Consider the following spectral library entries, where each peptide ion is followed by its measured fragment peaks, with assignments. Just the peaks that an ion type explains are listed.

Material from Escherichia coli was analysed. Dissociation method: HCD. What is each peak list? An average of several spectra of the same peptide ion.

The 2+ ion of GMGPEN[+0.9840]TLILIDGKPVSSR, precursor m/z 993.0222
- [155.083, 7.1] internal GP
- [175.120, 13.2] y1+
- [227.105, 9.3] internal PE
- [284.125, 14.4] internal GPE
- [349.185, 13.0] y3+
- [399.155, 9.9] internal GPEN[+0.9840]
- [454.181, 6.4] b5-H2O+
- [472.192, 9.3] b5+
- [545.308, 81.7] y5+
- [569.207, 10.7] b6-H2O+
- [587.217, 11.0] b6+
- [670.253, 11.6] b7-H2O+
- [673.406, 5.8] y6+
- [699.924, 25.6] y13++
- [730.425, 77.3] y7+
- [757.441, 22.0] y14++
- [783.344, 9.7] b8-H2O+
- [801.357, 5.9] b8+
- [845.453, 56.0] y8+
- [870.489, 23.0] y16++
- [890.000, 7.5] y17-H2O++
- [896.425, 15.5] b9-H2O+
- [898.997, 38.7] y17++
- [914.438, 11.0] b9+
- [958.538, 53.0] y9+
- [984.023, 16.5] p-H2O++
- [1009.518, 7.3] b10-H2O+
- [1027.527, 7.2] b10+
- [1071.623, 100.0] y10+
- [1140.612, 6.0] b11+
- [1184.711, 44.5] y11+
- [1255.645, 9.5] b12+
- [1297.789, 43.4] y12+
- [1398.843, 34.7] y13+
- [1440.752, 6.7] b14+
- [1513.869, 31.1] y14+
- [1642.918, 5.8] y15+
Confidence: confident, 99%

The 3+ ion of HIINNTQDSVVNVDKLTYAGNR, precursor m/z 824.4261
- [175.119, 15.2] y1+
- [223.155, 100.0] a2+
- [244.129, 13.1] internal DK
- [251.150, 65.9] b2+
- [346.183, 10.2] y3+
- [346.224, 24.4] b3-H2O+
- [364.234, 12.2] b3+
- [417.220, 14.0] y4+
- [503.241, 6.8] b9-H2O++
- [512.246, 6.2] b9++
- [580.282, 20.6] y5+
- [592.320, 8.2] b5+
- [675.359, 8.4] y12++
- [681.330, 45.2] y6+
- [693.367, 8.0] b6+
- [794.415, 36.5] y7+
- [922.511, 25.0] y8+
- [936.451, 8.7] b8+
- [1005.474, 12.5] b9-H2O+
- [1023.484, 12.2] b9+
- [1037.537, 35.4] y9+
- [1104.541, 7.5] b10-H2O+
- [1111.064, 26.6] y20++
- [1122.554, 13.0] b10+
- [1136.604, 12.3] y10+
- [1250.648, 30.7] y11+
- [1349.715, 21.0] y12+
Confidence: confident, 99%